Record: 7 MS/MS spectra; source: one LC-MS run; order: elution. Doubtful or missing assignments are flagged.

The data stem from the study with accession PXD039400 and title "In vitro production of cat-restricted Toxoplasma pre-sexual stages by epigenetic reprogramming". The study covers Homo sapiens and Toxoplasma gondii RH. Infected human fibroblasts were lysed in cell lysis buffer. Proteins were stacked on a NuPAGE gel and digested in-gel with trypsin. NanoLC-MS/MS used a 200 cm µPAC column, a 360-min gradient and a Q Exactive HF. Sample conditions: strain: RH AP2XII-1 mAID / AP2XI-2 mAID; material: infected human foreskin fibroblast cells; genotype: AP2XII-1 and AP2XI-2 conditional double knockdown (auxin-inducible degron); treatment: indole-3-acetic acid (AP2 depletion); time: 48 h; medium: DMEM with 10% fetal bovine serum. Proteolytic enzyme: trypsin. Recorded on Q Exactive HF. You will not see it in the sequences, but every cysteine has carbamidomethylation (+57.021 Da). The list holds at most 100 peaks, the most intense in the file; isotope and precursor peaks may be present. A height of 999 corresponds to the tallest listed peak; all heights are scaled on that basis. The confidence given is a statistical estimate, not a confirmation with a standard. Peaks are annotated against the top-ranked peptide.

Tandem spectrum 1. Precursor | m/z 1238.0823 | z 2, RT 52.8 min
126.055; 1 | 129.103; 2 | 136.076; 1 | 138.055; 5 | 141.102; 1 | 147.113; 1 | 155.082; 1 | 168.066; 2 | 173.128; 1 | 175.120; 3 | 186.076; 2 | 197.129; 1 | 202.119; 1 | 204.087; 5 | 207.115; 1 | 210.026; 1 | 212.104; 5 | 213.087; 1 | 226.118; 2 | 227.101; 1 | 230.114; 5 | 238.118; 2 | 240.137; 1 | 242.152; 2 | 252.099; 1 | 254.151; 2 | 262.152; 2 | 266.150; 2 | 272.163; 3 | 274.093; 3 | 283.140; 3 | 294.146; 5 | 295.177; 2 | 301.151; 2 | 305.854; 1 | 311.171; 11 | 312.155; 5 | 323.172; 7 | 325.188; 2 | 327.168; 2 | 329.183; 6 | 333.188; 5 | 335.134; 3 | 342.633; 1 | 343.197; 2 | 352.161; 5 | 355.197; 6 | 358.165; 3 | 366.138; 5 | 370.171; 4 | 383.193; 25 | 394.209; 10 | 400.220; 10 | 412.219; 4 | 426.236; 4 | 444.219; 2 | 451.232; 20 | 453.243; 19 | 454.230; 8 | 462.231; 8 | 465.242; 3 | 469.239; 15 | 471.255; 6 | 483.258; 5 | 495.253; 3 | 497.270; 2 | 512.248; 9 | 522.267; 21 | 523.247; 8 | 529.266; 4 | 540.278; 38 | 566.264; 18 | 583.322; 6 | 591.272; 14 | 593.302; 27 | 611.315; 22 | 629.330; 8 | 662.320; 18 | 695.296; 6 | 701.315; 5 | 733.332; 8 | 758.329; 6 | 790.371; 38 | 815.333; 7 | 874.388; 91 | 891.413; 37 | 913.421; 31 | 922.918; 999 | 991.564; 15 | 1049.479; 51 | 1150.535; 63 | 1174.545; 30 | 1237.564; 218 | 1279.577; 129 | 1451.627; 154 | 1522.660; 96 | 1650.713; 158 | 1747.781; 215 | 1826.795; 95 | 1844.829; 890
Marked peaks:
922.918	y20(2+)
1844.829	y20
1747.781	y19
1650.713	y18
1451.627	y15
1279.577	y13
1522.660	y16
1826.795	y20-H2O
874.388	y19(2+)
1150.535	y12
1049.479	y11
540.278	b6-H2O
790.371	y8
891.413	y9
383.193	b4-NH3
611.315	b7-H2O
451.232	PPGAAG internal
453.243	b5-H2O
662.320	y6
591.272	y5
311.171	b3-H2O
400.220	b4
394.209	PPGAA internal
462.231	y4
629.330	b7
454.230	b5-NH3
323.172	APPG internal
329.183	b3
471.255	b5
212.104	b2-H2O
230.114	b2
312.155	b3-NH3
333.188	y3
175.120	y1
272.163	TVA internal
254.151	TVA-H2O internal
343.197	TVAA internal
262.152	y2
301.151	AASA internal
444.219	y4-H2O
266.150	APP internal
226.118	PGA internal
242.152	VAA internal
327.168	ASAP internal
202.119	a2
155.082	PG internal
213.087	b2-NH3
Sequence: QTVAASAPPGAAGDETSATGAAEEASR picked at isotope +2, confident
Bond coverage: 20 of 26

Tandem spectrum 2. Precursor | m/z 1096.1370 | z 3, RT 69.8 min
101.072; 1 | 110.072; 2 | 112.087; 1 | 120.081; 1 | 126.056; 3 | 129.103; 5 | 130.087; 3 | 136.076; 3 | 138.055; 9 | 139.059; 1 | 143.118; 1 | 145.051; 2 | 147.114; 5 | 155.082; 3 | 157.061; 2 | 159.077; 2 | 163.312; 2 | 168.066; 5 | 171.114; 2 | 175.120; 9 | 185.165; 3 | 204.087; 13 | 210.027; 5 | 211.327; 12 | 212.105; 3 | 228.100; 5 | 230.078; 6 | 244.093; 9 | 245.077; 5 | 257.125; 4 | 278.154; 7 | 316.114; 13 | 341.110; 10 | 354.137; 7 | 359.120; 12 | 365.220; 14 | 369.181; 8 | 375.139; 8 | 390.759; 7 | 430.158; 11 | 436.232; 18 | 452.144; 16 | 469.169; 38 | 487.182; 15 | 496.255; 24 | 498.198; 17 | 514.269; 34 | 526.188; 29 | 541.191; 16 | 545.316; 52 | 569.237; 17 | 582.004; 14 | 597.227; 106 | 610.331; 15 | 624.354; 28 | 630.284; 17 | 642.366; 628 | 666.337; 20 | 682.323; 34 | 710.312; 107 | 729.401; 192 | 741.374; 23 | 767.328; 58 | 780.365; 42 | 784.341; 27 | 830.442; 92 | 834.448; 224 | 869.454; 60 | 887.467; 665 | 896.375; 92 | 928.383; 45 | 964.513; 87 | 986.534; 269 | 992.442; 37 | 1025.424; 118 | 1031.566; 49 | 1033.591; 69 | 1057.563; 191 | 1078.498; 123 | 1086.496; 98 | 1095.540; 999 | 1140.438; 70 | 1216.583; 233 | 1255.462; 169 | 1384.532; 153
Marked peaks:
887.467	y9
642.366	y6
986.534	y10
729.401	y7
1057.563	y11
1255.462	b12
1384.532	b13
1025.424	b10
710.312	b7
597.227	b6
830.442	y8
896.375	b9
1140.438	b11
869.454	y9-H2O
767.328	b8
545.316	y5
526.188	b5
498.198	a5
569.237	a6
487.182	ENDQ internal
365.220	PPGL internal
316.114	GEE internal
359.120	DEN internal
430.158	NDEA internal
341.110	DEN-H2O internal
244.093	EN internal
278.154	y2
230.078	ND internal
129.103	y1-H2O
245.077	ED internal
147.114	y1
257.125	QQ internal
155.082	PG internal
130.087	y1-NH3
171.114	LG internal
159.077	a2
110.072	imm. H
143.118	LG-CO internal
101.072	imm. Q
Sequence: DADSHALGEEDDENDQQNDEAVGTSPPGLMK picked at isotope +2, probable
Bond coverage: 18 of 30

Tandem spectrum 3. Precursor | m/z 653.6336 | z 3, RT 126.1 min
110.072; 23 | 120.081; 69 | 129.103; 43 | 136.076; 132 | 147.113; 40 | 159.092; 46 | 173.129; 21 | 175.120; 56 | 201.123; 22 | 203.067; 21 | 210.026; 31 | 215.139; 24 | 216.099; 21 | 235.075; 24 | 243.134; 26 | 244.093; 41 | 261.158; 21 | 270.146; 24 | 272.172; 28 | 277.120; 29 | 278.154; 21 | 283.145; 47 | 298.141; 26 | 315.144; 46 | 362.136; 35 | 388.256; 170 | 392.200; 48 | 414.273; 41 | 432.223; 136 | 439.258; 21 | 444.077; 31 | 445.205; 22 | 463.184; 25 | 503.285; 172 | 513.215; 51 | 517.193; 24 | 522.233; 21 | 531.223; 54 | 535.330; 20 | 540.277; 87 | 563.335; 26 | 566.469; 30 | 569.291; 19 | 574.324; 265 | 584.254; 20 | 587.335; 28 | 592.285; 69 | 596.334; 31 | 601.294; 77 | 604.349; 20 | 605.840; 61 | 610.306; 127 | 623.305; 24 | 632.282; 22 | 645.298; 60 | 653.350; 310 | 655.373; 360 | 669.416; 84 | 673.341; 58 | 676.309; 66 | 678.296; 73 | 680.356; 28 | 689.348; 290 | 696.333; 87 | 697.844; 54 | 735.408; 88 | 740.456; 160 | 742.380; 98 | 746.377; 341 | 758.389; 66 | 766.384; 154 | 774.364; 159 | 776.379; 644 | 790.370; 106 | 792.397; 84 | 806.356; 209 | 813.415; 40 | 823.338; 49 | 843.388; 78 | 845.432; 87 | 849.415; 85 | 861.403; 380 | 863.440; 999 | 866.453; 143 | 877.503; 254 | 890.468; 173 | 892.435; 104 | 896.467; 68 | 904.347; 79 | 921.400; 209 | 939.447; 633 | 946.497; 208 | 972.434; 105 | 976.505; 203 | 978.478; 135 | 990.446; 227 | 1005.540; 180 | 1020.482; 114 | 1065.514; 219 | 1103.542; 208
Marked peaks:
776.379	y8
939.447	y9
689.348	y7
574.324	y6
503.285	y5
388.256	y4
136.076	imm. Y
904.347	b7-NH3
678.296	b5
120.081	imm. F
531.223	b4
513.215	b4-H2O
159.092	imm. W
315.144	b2
129.103	y1-H2O
244.093	AN(+0.98)G internal
147.113	y1
Sequence: WQSEFENVYSDAN(+0.98)GALK, confident
Bond coverage: 10 of 16

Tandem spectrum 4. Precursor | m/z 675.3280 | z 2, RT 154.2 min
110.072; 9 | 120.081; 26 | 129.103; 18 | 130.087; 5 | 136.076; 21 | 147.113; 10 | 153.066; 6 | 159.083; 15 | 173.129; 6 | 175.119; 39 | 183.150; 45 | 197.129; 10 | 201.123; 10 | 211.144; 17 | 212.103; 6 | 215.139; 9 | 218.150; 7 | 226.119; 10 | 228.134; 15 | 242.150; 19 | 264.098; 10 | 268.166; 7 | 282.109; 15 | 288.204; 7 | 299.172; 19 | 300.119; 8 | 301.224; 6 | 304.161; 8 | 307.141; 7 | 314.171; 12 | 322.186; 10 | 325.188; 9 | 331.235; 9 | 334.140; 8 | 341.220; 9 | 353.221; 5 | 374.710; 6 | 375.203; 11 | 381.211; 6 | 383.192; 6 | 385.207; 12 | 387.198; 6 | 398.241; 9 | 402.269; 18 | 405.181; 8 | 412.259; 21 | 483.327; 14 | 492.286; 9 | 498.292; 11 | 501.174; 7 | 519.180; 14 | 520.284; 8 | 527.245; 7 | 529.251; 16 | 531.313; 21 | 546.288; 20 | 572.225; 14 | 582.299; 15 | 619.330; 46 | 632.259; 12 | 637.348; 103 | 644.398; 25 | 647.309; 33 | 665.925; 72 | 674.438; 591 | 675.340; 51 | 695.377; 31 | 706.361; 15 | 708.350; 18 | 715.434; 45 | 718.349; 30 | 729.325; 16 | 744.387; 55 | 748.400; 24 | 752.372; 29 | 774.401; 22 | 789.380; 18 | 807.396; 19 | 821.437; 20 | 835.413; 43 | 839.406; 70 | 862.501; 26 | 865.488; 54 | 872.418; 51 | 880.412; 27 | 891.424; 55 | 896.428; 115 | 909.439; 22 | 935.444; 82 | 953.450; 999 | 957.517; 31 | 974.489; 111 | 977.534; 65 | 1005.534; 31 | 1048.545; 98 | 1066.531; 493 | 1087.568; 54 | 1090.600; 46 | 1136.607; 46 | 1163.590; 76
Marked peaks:
953.450	y8
1066.531	y9
896.428	y7
637.348	y4
935.444	y8-H2O
1163.590	y10
839.406	y6
183.150	PL-CO internal
175.119	y1
752.372	y5
120.081	imm. F
211.144	PL internal
228.134	LGG internal
582.299	y10(2+)
322.186	y2
325.188	PLGG internal
527.245	PLGGSD internal
268.166	PLG internal
Sequence: DAPLGGSDW(+15.99)IFR, likely

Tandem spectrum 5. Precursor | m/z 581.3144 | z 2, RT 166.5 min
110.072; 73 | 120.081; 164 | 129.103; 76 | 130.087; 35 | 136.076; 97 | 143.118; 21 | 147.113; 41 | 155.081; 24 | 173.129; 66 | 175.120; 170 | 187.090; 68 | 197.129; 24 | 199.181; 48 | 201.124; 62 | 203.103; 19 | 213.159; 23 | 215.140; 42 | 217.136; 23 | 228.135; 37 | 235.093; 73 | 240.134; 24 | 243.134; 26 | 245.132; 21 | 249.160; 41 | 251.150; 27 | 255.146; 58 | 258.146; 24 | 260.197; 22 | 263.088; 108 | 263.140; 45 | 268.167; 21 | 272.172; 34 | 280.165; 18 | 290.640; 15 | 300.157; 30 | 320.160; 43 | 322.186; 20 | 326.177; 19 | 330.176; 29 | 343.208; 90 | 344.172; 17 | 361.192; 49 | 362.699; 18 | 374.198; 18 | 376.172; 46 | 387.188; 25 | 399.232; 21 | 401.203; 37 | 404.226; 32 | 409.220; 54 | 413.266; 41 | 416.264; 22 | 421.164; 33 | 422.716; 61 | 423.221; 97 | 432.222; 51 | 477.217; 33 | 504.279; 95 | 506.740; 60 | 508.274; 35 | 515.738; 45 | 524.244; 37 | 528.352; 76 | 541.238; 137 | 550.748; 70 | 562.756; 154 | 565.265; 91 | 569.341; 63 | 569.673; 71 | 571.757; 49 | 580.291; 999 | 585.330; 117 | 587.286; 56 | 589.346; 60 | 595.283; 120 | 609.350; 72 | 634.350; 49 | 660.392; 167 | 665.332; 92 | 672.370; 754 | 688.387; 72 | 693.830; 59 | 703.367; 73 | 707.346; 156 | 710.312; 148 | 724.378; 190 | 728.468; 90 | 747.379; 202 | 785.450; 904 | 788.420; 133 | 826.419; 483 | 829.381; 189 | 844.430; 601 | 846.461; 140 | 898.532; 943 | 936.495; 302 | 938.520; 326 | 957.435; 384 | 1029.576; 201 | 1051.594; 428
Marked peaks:
898.532	y8
785.450	y7
672.370	y6
1029.576	y9
175.120	y1
585.330	y5
263.088	b2
343.208	y3
235.093	a2
255.146	y2-NH3
376.172	b3
401.203	SLEA internal
272.172	y2
326.177	y3-NH3
Sequence: MMLLSLEAPR picked at isotope +1, confident
Bond coverage: 8 of 9

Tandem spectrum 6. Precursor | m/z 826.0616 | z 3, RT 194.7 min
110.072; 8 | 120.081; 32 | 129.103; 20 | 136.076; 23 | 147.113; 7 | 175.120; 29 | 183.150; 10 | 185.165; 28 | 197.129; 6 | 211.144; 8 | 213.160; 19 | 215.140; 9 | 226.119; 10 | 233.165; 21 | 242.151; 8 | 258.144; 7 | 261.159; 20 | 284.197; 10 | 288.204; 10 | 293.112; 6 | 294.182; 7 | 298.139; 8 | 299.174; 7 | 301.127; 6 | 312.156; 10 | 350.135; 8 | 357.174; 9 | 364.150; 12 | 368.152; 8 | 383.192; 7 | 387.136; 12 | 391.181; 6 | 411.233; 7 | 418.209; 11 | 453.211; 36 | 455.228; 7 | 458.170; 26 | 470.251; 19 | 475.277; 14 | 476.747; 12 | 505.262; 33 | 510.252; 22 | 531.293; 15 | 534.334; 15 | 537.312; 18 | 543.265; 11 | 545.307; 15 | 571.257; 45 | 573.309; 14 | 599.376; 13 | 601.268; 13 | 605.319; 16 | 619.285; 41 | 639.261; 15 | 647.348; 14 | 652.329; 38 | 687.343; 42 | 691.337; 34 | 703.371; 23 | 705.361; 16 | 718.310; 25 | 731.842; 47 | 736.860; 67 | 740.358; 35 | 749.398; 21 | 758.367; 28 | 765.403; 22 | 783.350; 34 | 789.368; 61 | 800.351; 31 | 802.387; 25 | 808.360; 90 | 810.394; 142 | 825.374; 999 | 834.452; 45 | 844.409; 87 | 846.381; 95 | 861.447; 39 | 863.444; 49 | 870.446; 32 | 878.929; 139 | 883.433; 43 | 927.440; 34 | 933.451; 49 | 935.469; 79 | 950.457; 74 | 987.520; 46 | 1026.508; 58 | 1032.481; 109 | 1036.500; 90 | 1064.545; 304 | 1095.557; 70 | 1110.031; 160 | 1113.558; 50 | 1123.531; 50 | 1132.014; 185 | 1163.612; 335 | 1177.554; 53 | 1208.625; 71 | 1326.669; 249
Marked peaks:
1163.612	y10
1064.545	y9
1326.669	y11
1132.014	y18(2+)
950.457	y15(2+)
834.452	y7
120.081	imm. F
175.120	y1
185.165	a2
136.076	imm. Y
703.371	y6-NH3
213.160	b2
705.361	b6-H2O
534.334	y4
573.309	y10-H2O(2+)
364.150	AEY internal
284.197	b3
110.072	imm. H
Sequence: LVAEYFCEHYVTENGEFLVR picked at isotope +1, probable
Bond coverage: 9 of 19

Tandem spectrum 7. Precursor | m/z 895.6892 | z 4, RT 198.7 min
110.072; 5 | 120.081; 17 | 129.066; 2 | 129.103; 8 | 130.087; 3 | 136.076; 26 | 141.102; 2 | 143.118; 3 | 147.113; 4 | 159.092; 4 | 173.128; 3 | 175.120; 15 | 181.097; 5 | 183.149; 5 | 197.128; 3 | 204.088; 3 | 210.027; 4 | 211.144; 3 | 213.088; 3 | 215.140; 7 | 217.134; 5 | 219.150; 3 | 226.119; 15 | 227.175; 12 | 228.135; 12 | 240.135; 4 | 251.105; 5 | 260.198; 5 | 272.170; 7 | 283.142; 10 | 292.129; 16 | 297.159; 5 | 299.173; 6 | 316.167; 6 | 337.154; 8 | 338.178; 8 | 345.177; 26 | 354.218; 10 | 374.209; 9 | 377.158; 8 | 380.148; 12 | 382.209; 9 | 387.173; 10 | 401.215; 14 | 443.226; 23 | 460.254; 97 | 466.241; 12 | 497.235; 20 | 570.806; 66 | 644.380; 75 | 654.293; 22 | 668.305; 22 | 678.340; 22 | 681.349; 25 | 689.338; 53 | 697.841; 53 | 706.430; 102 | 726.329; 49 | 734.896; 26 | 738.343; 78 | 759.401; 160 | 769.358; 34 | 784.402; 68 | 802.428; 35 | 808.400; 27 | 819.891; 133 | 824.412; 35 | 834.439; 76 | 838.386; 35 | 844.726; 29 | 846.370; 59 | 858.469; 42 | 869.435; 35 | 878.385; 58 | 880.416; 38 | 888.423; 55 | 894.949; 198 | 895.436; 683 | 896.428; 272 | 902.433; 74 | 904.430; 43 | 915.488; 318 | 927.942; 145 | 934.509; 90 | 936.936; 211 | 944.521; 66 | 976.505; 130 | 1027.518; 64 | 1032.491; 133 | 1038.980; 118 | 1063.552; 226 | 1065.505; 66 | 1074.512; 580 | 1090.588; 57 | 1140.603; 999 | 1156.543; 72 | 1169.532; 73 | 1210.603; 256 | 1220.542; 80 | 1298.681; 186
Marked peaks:
1140.603	y11
895.436	prec(4+)
1074.512	b19(2+)
915.488	y9
936.936	b16(2+)
759.401	y7
927.942	b16-H2O(2+)
819.891	b14(2+)
1038.980	b18(2+)
460.254	y4
738.343	PPEREE internal
644.380	y6
1065.505	b9-NH3
570.806	y11(2+)
888.423	y17-H2O(2+)
697.841	b12(2+)
858.469	y8
824.412	b7
136.076	imm. Y
345.177	b3
443.226	y4-NH3
497.235	PQGVD internal
120.081	imm. F
292.129	YQ internal
226.119	PQ internal
175.120	y1
283.142	PQG internal
382.209	PQGV internal
183.149	IP-CO internal
213.088	DP internal
211.144	IP internal
129.066	GA internal
Sequence: KTDPPEREEPQSPFFSFGAYQPQGVDAIPSTR picked at isotope +1, probable
Bond coverage: 14 of 31